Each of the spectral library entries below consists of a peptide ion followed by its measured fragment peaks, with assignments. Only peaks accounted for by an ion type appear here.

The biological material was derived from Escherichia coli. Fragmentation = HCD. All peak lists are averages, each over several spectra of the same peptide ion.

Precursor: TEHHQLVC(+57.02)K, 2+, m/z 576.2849
mz:84.045; abundance:15; annotation:imm E-H2O,
mz:84.081; abundance:47; annotation:imm K-NH3,
mz:86.097; abundance:88; annotation:imm L/I,
mz:101.071; abundance:14; annotation:imm Q,
mz:101.108; abundance:6; annotation:imm K,
mz:102.055; abundance:9; annotation:imm E,
mz:110.072; abundance:100; annotation:imm H,
mz:129.102; abundance:74; annotation:y1-H2O,
mz:130.086; abundance:28; annotation:y1-NH3,
mz:133.043; abundance:21; annotation:imm C(cam),
mz:147.113; abundance:53; annotation:y1,
mz:203.103; abundance:14; annotation:a2,
mz:289.133; abundance:14; annotation:y2-H2O,
mz:290.117; abundance:8; annotation:y2-NH3,
mz:307.143; abundance:71; annotation:y2,
mz:317.139; abundance:7; annotation:b5++,
mz:350.146; abundance:7; annotation:b3-H2O,
mz:368.156; abundance:22; annotation:b3,
mz:373.683; abundance:13; annotation:b6++,
mz:379.209; abundance:7; annotation:internal HQL,
mz:392.711; abundance:13; annotation:y6++,
mz:406.213; abundance:12; annotation:y3,
mz:423.217; abundance:6; annotation:b7++,
mz:461.241; abundance:44; annotation:y7++,
mz:477.227; abundance:8; annotation:a4,
mz:505.217; abundance:10; annotation:b4,
mz:516.265; abundance:7; annotation:internal HHQL,
mz:519.296; abundance:10; annotation:y4,
mz:630.334; abundance:6; annotation:y5-NH3,
mz:633.274; abundance:15; annotation:b5,
mz:647.354; abundance:9; annotation:y5,
mz:746.359; abundance:18; annotation:b6,
mz:784.413; abundance:19; annotation:y6,
mz:845.427; abundance:11; annotation:b7
Reliability: 0.99

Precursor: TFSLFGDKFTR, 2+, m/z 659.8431
mz:112.087; abundance:2; annotation:imm R-NH3,
mz:120.081; abundance:43; annotation:imm F,
mz:158.093; abundance:2; annotation:y1-NH3,
mz:173.128; abundance:15; annotation:internal SL-CO,
mz:175.119; abundance:19; annotation:y1,
mz:183.113; abundance:2; annotation:internal SL-H2O,
mz:201.123; abundance:11; annotation:internal SL,
mz:207.113; abundance:2; annotation:internal FS-CO,
mz:221.128; abundance:100; annotation:a2,
mz:233.165; abundance:3; annotation:internal LF-CO,
mz:235.107; abundance:4; annotation:internal FS,
mz:244.130; abundance:2; annotation:internal DK,
mz:249.123; abundance:39; annotation:b2,
mz:261.157; abundance:4; annotation:internal LF,
mz:276.167; abundance:4; annotation:y2,
mz:318.145; abundance:29; annotation:b3-H2O,
mz:336.155; abundance:26; annotation:b3,
mz:362.189; abundance:4; annotation:y6++,
mz:421.244; abundance:2; annotation:a4,
mz:423.235; abundance:6; annotation:y3,
mz:431.230; abundance:9; annotation:b4-H2O,
mz:435.727; abundance:18; annotation:y7++,
mz:449.239; abundance:3; annotation:b4,
mz:492.269; abundance:10; annotation:y8++,
mz:526.780; abundance:3; annotation:y9-H2O++,
mz:535.785; abundance:25; annotation:y9++,
mz:551.331; abundance:25; annotation:y4,
mz:609.319; abundance:9; annotation:y10++,
mz:650.839; abundance:7; annotation:prec-H2O++,
mz:666.359; abundance:8; annotation:y5,
mz:706.357; abundance:3; annotation:y6-NH3,
mz:723.378; abundance:45; annotation:y6,
mz:853.420; abundance:3; annotation:y7-NH3,
mz:870.446; abundance:60; annotation:y7,
mz:983.530; abundance:17; annotation:y8,
mz:1052.551; abundance:2; annotation:y9-H2O,
mz:1053.541; abundance:4; annotation:y9-NH3,
mz:1070.562; abundance:55; annotation:y9
Reliability: 0.99

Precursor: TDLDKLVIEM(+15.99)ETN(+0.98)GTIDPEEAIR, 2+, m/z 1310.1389
mz:175.119; abundance:18; annotation:y1,
mz:217.081; abundance:4; annotation:b2,
mz:244.129; abundance:5; annotation:internal DK,
mz:288.201; abundance:3; annotation:y2,
mz:330.166; abundance:3; annotation:b3,
mz:359.240; abundance:7; annotation:y3,
mz:445.192; abundance:10; annotation:b4,
mz:488.282; abundance:7; annotation:y4,
mz:555.276; abundance:2; annotation:b5-H2O,
mz:573.287; abundance:9; annotation:b5,
mz:658.370; abundance:3; annotation:a6,
mz:668.358; abundance:9; annotation:b6-H2O,
mz:686.371; abundance:28; annotation:b6,
mz:714.377; abundance:100; annotation:y6,
mz:757.438; abundance:3; annotation:a7,
mz:767.428; abundance:4; annotation:b7-H2O,
mz:785.440; abundance:31; annotation:b7,
mz:829.404; abundance:11; annotation:y7,
mz:898.525; abundance:17; annotation:b8,
mz:942.494; abundance:4; annotation:y8,
mz:1027.574; abundance:6; annotation:b9,
mz:1028.561; abundance:3; annotation:b9 M+1,
mz:1043.532; abundance:4; annotation:y9,
mz:1088.056; abundance:4; annotation:y19++,
mz:1088.547; abundance:6; annotation:y19++ M+1,
mz:1100.556; abundance:38; annotation:y10,
mz:1197.575; abundance:2; annotation:y11-H2O,
mz:1202.103; abundance:5; annotation:y21++,
mz:1215.582; abundance:14; annotation:y11,
mz:1278.139; abundance:21; annotation:prec-CH4SO++,
mz:1301.124; abundance:8; annotation:prec-H2O++,
mz:1316.637; abundance:9; annotation:y12,
mz:1404.677; abundance:4; annotation:b12,
mz:1445.686; abundance:6; annotation:y13,
mz:1455.724; abundance:4; annotation:b13-CH4SO,
mz:1519.719; abundance:10; annotation:b13,
mz:1528.726; abundance:5; annotation:y14-CH4SO,
mz:1592.711; abundance:7; annotation:y14,
mz:1657.746; abundance:7; annotation:y15-CH4SO,
mz:1721.754; abundance:11; annotation:y15,
mz:1770.851; abundance:7; annotation:y16-CH4SO,
mz:1834.849; abundance:11; annotation:y16,
mz:1841.906; abundance:4; annotation:b17-CH4SO,
mz:1842.884; abundance:4; annotation:b17-CH4SO M+1,
mz:1869.929; abundance:4; annotation:y17-CH4SO,
mz:1905.910; abundance:13; annotation:b17,
mz:1933.915; abundance:6; annotation:y17,
mz:1982.989; abundance:2; annotation:y18-CH4SO
Reliability: 0.99

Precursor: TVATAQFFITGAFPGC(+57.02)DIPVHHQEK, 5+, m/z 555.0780
mz:101.071; abundance:5; annotation:imm Q,
mz:110.071; abundance:4; annotation:imm H,
mz:120.081; abundance:100; annotation:imm F,
mz:127.086; abundance:2; annotation:internal PG-CO,
mz:129.066; abundance:2; annotation:internal GA,
mz:129.102; abundance:4; annotation:y1-H2O,
mz:130.086; abundance:2; annotation:y1-NH3,
mz:131.081; abundance:1; annotation:internal TG-CO,
mz:133.043; abundance:2; annotation:imm C(cam),
mz:147.113; abundance:3; annotation:y1,
mz:155.081; abundance:4; annotation:internal PG,
mz:159.076; abundance:8; annotation:internal TG,
mz:169.133; abundance:1; annotation:internal PV-CO,
mz:173.128; abundance:29; annotation:a2,
mz:187.143; abundance:3; annotation:internal IT-CO,
mz:197.128; abundance:2; annotation:internal PV,
mz:200.102; abundance:2; annotation:internal AQ,
mz:201.123; abundance:14; annotation:b2,
mz:215.139; abundance:2; annotation:internal IT,
mz:218.059; abundance:1; annotation:internal GC(+57.02),
mz:230.113; abundance:12; annotation:internal TGA,
mz:233.164; abundance:6; annotation:internal FI-CO,
mz:254.150; abundance:3; annotation:b3-H2O,
mz:261.159; abundance:2; annotation:internal FI,
mz:266.125; abundance:1; annotation:internal HQ,
mz:267.148; abundance:3; annotation:internal FF-CO,
mz:276.065; abundance:4; annotation:internal C(+57.02)D,
mz:295.143; abundance:3; annotation:internal FF,
mz:301.150; abundance:2; annotation:internal TAQ,
mz:315.111; abundance:4; annotation:internal PGC(+57.02),
mz:333.086; abundance:5; annotation:internal GC(+57.02)D,
mz:339.669; abundance:3; annotation:y5++,
mz:355.197; abundance:3; annotation:b4-H2O,
mz:372.187; abundance:2; annotation:internal ATAQ,
mz:373.208; abundance:2; annotation:b4,
mz:377.182; abundance:3; annotation:internal TGAF,
mz:386.204; abundance:2; annotation:y3-H2O,
mz:387.188; abundance:2; annotation:y3-NH3,
mz:389.148; abundance:1; annotation:internal C(+57.02)DI,
mz:404.214; abundance:2; annotation:y3,
mz:408.223; abundance:2; annotation:internal FFI,
mz:426.235; abundance:5; annotation:b5-H2O,
mz:430.138; abundance:15; annotation:internal PGC(+57.02)D,
mz:437.729; abundance:9; annotation:y7++,
mz:444.245; abundance:2; annotation:b5,
mz:472.894; abundance:22; annotation:y12+++,
mz:494.274; abundance:5; annotation:y8++,
mz:521.916; abundance:2; annotation:y13+++,
mz:541.272; abundance:8; annotation:y4,
mz:551.784; abundance:2; annotation:y9++,
mz:572.302; abundance:3; annotation:b6,
mz:599.303; abundance:2; annotation:internal PVHHQ,
mz:631.800; abundance:4; annotation:y10++,
mz:660.311; abundance:10; annotation:y11++,
mz:678.331; abundance:8; annotation:y5,
mz:699.832; abundance:2; annotation:y12-H2O++,
mz:701.360; abundance:4; annotation:b7-H2O,
mz:708.837; abundance:33; annotation:y12++,
mz:719.372; abundance:5; annotation:b7,
mz:728.345; abundance:2; annotation:internal PVHHQE,
mz:777.398; abundance:2; annotation:y6,
mz:782.368; abundance:5; annotation:y13++,
mz:846.400; abundance:3; annotation:y15++,
mz:848.425; abundance:3; annotation:b8-H2O,
mz:856.442; abundance:1; annotation:y7-H2O,
mz:866.443; abundance:2; annotation:b8,
mz:874.451; abundance:24; annotation:y7,
mz:896.924; abundance:3; annotation:y16++,
mz:987.538; abundance:4; annotation:y8,
mz:1102.565; abundance:2; annotation:y9,
mz:1319.611; abundance:1; annotation:y11,
mz:1416.662; abundance:3; annotation:y12
Reliability: 0.99